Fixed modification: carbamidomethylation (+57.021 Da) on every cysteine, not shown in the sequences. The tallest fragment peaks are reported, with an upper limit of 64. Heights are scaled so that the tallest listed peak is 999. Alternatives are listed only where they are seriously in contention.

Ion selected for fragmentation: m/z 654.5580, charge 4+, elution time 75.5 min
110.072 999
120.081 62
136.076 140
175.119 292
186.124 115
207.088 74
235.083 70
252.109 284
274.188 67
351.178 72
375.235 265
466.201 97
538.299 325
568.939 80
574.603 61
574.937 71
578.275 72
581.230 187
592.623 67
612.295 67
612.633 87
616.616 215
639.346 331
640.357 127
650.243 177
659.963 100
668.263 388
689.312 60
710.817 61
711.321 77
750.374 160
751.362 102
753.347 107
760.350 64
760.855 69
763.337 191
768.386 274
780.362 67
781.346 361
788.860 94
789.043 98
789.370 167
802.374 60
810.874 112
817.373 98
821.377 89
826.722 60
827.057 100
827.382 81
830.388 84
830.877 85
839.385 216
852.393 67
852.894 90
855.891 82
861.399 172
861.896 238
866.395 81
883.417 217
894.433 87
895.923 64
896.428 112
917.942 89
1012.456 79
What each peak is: nothing assigned
Candidates: no reliable match
Precursor neutral mass: 2614.203 Da

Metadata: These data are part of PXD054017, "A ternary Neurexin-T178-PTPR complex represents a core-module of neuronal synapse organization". Organisms in this study: Mus musculus and Rattus norvegicus. Cleavage enzyme: trypsin.